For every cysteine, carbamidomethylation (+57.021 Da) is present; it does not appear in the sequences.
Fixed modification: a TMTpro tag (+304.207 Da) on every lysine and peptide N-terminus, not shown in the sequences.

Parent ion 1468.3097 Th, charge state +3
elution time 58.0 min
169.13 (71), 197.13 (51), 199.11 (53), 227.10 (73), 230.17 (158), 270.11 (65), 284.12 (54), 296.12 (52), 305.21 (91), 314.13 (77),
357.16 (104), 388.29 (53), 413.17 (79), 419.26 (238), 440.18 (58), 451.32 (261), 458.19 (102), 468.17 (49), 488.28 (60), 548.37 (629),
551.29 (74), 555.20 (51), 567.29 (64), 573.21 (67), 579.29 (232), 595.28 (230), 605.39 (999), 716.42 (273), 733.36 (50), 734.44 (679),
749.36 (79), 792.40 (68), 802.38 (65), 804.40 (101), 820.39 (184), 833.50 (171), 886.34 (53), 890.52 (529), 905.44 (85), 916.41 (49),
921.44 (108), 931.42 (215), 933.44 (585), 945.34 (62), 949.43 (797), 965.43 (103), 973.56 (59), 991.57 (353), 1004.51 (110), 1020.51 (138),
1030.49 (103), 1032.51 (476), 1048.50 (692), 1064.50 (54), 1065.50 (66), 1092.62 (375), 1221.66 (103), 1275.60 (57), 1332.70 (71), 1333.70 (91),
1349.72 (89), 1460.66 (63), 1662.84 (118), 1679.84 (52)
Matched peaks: VP-CO internal (169.13), VP internal (197.13), PT internal (199.11), PE internal (227.10), PEG internal (284.12), ESP-H2O internal (296.12), tag ion (305.21), ESP internal (314.13), PEGE internal (413.17), b1 (419.26), y1 (451.32), y2 (548.37), a2 (551.29), b2 (579.29), y3 (605.39), y4-H2O (716.42), y4 (734.44), b4 (749.36), a5 (792.40), b5-H2O (802.38), b5 (820.39), y5 (833.50), y6 (890.52), a6 (921.44), b6-H2O (931.42), b6 (949.43), y7-H2O (973.56), y7 (991.57), a7 (1020.51), b7-H2O (1030.49), b7 (1048.50), y8 (1092.62), y9 (1221.66), y10-NH3 (1332.70), y10-NH3 isotope (1333.70), y10 (1349.72), b11 (1460.66), y13 (1662.84)
Peptide candidates:
1) NCP[+15.9949]GAEVPEGECCP[+15.9949]VCP[+15.9949]DGSESPTDQETTGVEGPK [tentative]
2) NCP[+15.9949]GAEVPEGECCPVCP[+15.9949]DGSESP[+15.9949]TDQETTGVEGPK [speculative]
3) NCP[+15.9949]GAEVPEGECCP[+15.9949]VCPDGSESP[+15.9949]TDQETTGVEGPK [speculative]

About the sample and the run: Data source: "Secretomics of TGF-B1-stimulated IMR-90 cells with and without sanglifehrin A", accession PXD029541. The sample analysed here came from Homo sapiens. Sample conditions: strain: IMR-90; material: lung fibroblast culture supernatant (secretome); method: TMT multiplexed, Orbitrap Fusion Lumos; extract: tryptic peptides. Enzyme used for proteolysis: trypsin.